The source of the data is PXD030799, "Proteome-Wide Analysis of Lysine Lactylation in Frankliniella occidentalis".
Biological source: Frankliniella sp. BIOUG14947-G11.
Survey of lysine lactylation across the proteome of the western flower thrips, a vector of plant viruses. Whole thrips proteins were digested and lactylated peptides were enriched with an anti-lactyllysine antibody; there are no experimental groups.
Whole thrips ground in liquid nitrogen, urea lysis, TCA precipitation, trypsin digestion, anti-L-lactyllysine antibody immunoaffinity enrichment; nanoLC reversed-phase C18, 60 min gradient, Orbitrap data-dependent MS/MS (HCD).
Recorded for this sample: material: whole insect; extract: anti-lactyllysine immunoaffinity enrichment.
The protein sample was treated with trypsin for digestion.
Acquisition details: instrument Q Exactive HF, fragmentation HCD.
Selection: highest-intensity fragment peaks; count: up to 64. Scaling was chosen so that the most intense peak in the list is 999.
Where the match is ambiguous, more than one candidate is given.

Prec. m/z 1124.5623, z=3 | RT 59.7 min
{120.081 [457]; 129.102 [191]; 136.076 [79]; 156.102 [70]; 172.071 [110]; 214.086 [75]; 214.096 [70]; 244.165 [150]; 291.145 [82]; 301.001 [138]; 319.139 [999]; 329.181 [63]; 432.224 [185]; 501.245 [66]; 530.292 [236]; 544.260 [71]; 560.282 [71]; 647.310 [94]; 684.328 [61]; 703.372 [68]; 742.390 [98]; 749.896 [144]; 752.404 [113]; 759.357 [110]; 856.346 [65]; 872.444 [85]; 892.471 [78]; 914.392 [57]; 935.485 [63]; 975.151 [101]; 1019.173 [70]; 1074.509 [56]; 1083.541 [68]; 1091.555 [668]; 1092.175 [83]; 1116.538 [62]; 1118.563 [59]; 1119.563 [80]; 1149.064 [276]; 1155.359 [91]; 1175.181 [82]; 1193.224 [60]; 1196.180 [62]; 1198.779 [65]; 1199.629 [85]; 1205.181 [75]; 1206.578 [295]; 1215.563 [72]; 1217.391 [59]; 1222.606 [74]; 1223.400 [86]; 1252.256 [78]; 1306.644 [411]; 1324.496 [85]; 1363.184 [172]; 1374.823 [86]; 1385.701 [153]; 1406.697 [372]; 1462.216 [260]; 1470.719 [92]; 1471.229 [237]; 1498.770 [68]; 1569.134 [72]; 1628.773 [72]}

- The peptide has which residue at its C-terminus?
  Lysine, i.e. K.

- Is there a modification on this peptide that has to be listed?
  Yes, it bears lactylation on K8.

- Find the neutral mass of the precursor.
  Evaluating 3 × (m/z − 1.00728) gives 3370.665 Da.

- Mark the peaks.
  {"b3": 319.139, "y21^2": 1091.555, "immonium F": 120.081, "y24^2": 1306.644, "y26^2": 1406.697, "y23^2": 1206.578, "y22^2": 1149.064, "y27-NH3^2": 1462.216, "y27^2 13C": 1471.229, "y5": 530.292, "y1-H2O": 129.102, "b4": 432.224, "y25^2": 1363.184, "y13": 1385.701, "y2": 244.165, "y14^2": 749.896, "y7": 759.357, "b2": 172.071, "b7-H2O": 742.390, "b6": 647.310, "y27^2": 1470.719, "y8": 872.444, "y11": 1199.629, "a3": 291.145, "b5": 560.282, "int LK[Lactyl]DD": 544.260, "y14": 1498.770, "y18^2": 935.485, "int IQS": 329.181, "precursor-H2O^3": 1118.563}

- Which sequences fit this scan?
  NGFIQSLK[Lactyl]DDPSQSANVLGEAQKLNDSQAPK (strong, 90%)

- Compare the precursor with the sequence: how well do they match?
  The mass error is +0.3 ppm, as the calculated m/z is 1124.5620.

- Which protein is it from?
  Immunoglobulin G-binding protein A (spa, P38507, Staphylococcus aureus), residues 62 to 92.